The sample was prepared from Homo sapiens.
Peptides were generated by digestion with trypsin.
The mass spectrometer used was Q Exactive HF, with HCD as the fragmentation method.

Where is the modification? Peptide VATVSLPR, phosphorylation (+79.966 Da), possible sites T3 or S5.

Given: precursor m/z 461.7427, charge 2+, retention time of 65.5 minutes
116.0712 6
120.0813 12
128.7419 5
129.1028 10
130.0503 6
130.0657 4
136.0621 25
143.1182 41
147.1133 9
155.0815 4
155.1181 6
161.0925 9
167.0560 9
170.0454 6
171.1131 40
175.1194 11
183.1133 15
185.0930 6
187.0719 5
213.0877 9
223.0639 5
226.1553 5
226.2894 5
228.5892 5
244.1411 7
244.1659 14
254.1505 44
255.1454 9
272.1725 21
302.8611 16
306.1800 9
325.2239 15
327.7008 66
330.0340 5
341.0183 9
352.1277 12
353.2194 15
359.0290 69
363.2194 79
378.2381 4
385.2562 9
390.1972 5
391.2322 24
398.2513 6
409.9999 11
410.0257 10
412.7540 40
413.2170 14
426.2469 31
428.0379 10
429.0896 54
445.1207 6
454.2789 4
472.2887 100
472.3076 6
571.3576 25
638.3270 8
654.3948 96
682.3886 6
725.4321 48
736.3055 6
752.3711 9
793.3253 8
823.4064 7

Fits T3, not S5: b(3) at 352.1277, y(4) at 472.2887 and y(5) at 571.3576. VAT[+79.9663]VSLPR, with T3 as the site.

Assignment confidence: 99%
Labelled peaks: a(2) at 143.12, b(2) at 171.11, y(1) at 175.12, b(3)-H3PO4 at 254.15, y(2)-NH3 at 255.15, y(2) at 272.17, y(6)-H3PO4++ at 327.70, b(3) at 352.13, b(4)-H3PO4 at 353.22, y(7)-H3PO4++ at 363.22, y(3) at 385.26, p-H3PO4++ at 412.75, y(4)-H2O at 454.28, y(4) at 472.29, y(5) at 571.36, y(6)-H3PO4 at 654.39, y(7)-H3PO4 at 725.43, y(6) at 752.37, y(7) at 823.41